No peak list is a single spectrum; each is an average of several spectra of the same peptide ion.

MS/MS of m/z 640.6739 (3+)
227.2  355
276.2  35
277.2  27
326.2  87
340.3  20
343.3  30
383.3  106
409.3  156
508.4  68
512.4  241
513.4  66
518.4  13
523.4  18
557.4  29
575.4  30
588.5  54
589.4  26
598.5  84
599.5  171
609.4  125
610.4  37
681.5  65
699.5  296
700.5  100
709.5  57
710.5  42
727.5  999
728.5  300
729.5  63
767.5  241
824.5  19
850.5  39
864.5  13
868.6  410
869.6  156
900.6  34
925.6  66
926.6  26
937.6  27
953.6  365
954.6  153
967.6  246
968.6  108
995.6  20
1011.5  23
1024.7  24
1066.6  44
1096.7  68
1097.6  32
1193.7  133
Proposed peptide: RILESQPEVTSATVDFK
Reliability: 0.99
Elemental formula: C84H138N22O29
Calculated monoisotopic mass: 1919.0000 Da
Order taken from the database: R1-L3, S11-A12, D15-K17
Fragment annotation: 276.2 y2-H2O+ | 383.3 b3+ | 409.3 y3+ | 508.4 y4+ | 512.4 b4+ | 513.4 b4+ isotope | 588.5 y11-H2O++ | 599.5 b5+ | 609.4 y5+ | 610.4 y5+ isotope | 699.5 a6+ | 709.5 b6-H2O+ | 727.5 b6+ | 728.5 b6+ isotope | 767.5 y7+ | 824.5 b7+ | 850.5 y8-H2O+ | 868.6 y8+ | 869.6 y8+ isotope | 953.6 b8+ | 954.6 b8+ isotope | 967.6 y9+ | 968.6 y9+ isotope | 1096.7 y10+ | 1097.6 y10+ isotope | 1193.7 y11+

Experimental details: Origin (species): Zea mays. The method of fragmentation was HCD. Fragment tolerance: 0.5 m/z.